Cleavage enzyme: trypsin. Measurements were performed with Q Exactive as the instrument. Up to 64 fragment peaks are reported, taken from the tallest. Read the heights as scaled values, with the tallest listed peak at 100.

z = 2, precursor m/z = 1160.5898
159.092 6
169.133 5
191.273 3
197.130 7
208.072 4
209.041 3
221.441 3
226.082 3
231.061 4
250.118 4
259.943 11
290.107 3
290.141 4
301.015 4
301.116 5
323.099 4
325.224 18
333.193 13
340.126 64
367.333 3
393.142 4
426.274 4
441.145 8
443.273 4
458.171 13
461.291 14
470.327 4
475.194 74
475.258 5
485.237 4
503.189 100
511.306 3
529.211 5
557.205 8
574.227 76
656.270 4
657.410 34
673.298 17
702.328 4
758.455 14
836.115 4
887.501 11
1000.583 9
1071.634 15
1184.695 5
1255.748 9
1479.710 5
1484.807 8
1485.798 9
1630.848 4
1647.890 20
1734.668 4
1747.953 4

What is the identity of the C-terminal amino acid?
K = lysine.

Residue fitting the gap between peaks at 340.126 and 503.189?
For a gap of 163.063, the match is tyrosine (Y), with residue mass 163.063.

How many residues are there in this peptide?
20 amino acid residues.

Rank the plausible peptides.
(pyro)-QNNYAVYNDAIAIETPVKWK
Assignment confidence: 0.99

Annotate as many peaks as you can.
imm(W) (159.09), int(PV-CO) (169.13), int(PV) (197.13), b2-H2O+ (208.07), b2+ (226.08), int(NDA) (301.12), b3-NH3+ (323.10), int(PVK) (325.22), y2+ (333.19), b3+ (340.13), int(YND) (393.14), int(TPVK) (426.27), y3+ (461.29), a4+ (475.19), b4+ (503.19), int(PVKW) (511.31), b5-NH3+ (557.21), b5+ (574.23), b6-NH3+ (656.27), y5+ (657.41), b6+ (673.30), y6+ (758.46), y7+ (887.50), y8+ (1000.58), y9+ (1071.63), y10+ (1184.70), y11+ (1255.75), y13+ (1484.81), y13+ isotope (1485.80), y14-NH3+ (1630.85), y14+ (1647.89)

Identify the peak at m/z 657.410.
The signal at m/z 657.410 is annotated y5+: the last 5 residues (PVKWK), charge 1+.